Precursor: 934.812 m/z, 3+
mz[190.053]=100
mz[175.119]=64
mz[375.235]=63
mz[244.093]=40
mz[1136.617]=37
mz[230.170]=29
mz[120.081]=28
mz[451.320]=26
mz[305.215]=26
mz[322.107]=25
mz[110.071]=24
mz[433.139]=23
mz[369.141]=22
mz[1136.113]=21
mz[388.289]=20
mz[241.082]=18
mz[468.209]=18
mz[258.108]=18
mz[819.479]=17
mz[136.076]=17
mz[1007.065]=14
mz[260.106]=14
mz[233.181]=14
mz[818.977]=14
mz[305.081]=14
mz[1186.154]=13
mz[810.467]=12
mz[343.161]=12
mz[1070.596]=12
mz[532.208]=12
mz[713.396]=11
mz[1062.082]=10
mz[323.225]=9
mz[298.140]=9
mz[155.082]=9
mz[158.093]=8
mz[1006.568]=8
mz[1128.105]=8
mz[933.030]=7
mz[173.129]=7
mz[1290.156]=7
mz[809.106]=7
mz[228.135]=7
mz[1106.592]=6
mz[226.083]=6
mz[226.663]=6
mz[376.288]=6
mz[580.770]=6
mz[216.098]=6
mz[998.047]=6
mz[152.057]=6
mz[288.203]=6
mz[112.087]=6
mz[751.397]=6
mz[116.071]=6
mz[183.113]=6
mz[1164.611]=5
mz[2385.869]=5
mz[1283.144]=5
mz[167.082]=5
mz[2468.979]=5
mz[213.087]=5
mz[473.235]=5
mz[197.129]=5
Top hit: (+42.01)-M(+15.99)DQVMQFVEPSRQFVK(+304.21)DSIR
Assignment confidence: 99%
Calculated monoisotopic mass: 2801.4165 Da
Organism: Homo sapiens
Precursor neutral mass: 2801.414 Da
What each peak is: 190.053 [b1] | 175.119 [y1] | 375.235 [y3] | 244.093 [int. DQ] | 1136.617 [y16++ isotope] | 120.081 [F immonium] | 305.215 [whole tag] | 433.139 [b3] | 369.141 [b3-CH4SO] | 1136.113 [y16++] | 241.082 [b2-CH4SO] | 468.209 [b4-CH4SO] | 819.479 [y11++ isotope] | 1007.065 [y14++ isotope] | 260.106 [int. MQ] | 818.977 [y11++] | 305.081 [b2] | 810.467 [y11-NH3++] | 343.161 [int. DQV] | 1070.596 [y15++] | 532.208 [b4] | 1062.082 [y15-NH3++] | 158.093 [y1-NH3] | 1006.568 [y14++] | 933.030 [y13++] | 228.135 [int. QV] | 216.098 [int. DQ-CO] | 998.047 [y14-NH3++] | 288.203 [y2] | 112.087 [R-NH3 immonium] | 473.235 [y4-NH3]

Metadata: Species of origin: Homo sapiens. Experimental condition: strain: LNCaP; material: nuclear lysate. Enzymatic digestion was performed using trypsin. Data were collected with HCD fragmentation on Orbitrap Exploris 480.